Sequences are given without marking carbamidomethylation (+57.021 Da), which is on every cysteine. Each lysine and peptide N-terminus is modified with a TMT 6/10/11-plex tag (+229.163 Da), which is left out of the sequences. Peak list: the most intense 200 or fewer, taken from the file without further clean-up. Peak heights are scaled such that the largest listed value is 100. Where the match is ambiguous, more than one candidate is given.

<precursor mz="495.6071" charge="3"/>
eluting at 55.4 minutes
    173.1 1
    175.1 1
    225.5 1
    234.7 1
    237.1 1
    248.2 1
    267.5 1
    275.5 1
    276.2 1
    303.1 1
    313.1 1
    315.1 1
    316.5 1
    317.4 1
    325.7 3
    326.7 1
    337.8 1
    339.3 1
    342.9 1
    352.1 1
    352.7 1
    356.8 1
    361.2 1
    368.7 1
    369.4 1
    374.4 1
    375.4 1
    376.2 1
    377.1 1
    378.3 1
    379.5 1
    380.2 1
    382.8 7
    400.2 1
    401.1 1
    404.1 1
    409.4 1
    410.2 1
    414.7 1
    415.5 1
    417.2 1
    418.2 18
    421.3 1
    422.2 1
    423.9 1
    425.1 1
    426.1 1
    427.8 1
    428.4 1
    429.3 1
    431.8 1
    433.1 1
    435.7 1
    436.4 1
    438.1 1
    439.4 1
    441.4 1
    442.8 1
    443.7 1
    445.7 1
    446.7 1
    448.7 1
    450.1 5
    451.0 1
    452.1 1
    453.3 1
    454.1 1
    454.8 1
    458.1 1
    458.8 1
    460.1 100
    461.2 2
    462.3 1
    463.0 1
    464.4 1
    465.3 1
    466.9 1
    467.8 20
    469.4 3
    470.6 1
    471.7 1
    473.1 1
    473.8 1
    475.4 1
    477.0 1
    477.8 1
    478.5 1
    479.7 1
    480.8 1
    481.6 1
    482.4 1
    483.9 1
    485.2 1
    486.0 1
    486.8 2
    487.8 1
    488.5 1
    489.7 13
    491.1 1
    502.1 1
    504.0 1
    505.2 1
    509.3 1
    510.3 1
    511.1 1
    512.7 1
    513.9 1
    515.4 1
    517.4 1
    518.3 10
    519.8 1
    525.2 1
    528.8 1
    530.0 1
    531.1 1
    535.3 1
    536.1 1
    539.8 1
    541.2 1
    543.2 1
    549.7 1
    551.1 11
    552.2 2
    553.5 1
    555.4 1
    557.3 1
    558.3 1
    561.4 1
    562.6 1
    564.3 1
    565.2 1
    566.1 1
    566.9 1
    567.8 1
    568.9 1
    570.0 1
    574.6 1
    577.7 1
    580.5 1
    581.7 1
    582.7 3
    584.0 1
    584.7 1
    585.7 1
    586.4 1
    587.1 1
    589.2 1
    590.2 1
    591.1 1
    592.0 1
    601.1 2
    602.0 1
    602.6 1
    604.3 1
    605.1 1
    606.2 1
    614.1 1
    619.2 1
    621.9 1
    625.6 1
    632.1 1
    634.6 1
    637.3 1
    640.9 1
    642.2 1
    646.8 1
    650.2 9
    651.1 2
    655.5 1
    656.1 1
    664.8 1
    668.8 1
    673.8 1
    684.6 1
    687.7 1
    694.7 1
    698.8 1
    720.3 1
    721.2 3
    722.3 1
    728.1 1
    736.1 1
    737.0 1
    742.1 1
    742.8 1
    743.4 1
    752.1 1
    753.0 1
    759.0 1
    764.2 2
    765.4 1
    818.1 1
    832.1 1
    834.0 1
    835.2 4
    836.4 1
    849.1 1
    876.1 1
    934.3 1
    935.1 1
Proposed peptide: GLSNYAVTFQR (confidence 99%)
Modified residues: only the fixed ones
Elemental formula: C64[13C]4H106N17[15N]O19
Calculated monoisotopic mass: 1483.7986 Da
Mass error: +0.6 ppm
Matched intensity: 41%
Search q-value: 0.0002
Protein: Roundabout homolog 2 (Robo2, Q7TPD3)
Residues: 893-903
Organism: Mus musculus
Order not fixed by the main ion series: G1-Y5, F9-R11
Peak identities:
450.1 → y3
551.1 → y4
650.2 → y5
325.7 → y5^2+
721.2 → y6
764.2 → b5
382.8 → b5^2+
835.2 → b6
418.2 → b6^2+
467.8 → b7^2+
518.3 → b8^2+
582.7 → b9-H2O^2+
489.7 → prec-H2O^3+
451.0 → y3 13C
552.2 → y4 13C
651.1 → y5 13C
722.3 → y6 13C
765.4 → b5 13C
836.4 → b6 13C

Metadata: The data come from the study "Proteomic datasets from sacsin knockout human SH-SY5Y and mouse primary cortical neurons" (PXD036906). The specimen is from Mus musculus. Protein digestion was performed with trypsin. Tandem mass spectra were obtained by CID. Expect fragment mass errors of up to 0.5 m/z.